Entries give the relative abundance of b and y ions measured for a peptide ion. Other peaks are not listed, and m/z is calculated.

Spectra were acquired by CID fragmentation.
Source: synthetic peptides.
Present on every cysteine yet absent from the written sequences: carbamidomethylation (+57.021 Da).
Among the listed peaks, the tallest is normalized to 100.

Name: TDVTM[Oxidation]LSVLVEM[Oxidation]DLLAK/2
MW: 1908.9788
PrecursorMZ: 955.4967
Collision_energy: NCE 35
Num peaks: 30
331.234 8 y3
417.198 3 b4
444.318 4 y4
559.345 4 y5
564.233 3 b5
677.317 17 b6
706.380 15 y6
747.401 3 y13++
764.349 10 b7
797.925 7 y14++
835.423 68 y7
847.459 6 y15++
863.418 18 b8
904.973 1 y16++
934.491 58 y8
976.502 12 b9
1047.575 100 y9
1075.570 18 b10
1146.644 26 y10
1204.613 7 b11
1233.676 58 y11
1346.760 18 y12
1351.648 6 b12
1466.675 4 b13
1493.795 4 y13
1579.759 8 b14
1594.843 3 y14
1692.843 11 b15
1693.911 8 y15
1763.880 7 b16

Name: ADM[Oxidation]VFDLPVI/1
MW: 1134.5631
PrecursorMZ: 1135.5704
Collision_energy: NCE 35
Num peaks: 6
441.307 1 y4
580.244 2 b5
695.271 4 b6
808.355 100 b7
905.407 2 b8
1004.476 24 b9

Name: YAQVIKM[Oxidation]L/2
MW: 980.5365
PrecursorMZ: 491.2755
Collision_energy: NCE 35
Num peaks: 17
235.108 29 b2
260.662 5 y4++
279.137 28 y2
352.211 3 b6++
363.166 46 b3
374.225 51 y6++
407.232 63 y3
409.744 3 y7++
425.728 100 b7++
462.235 57 b4
520.316 86 y4
575.319 54 b5
619.385 80 y5
703.414 28 b6
747.443 49 y6
818.480 7 y7
850.449 34 b7

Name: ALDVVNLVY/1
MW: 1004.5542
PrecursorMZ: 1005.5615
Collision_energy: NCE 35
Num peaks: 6
399.224 1 b4
498.292 3 b5
508.277 3 y4
612.335 6 b6
725.419 44 b7
824.488 100 b8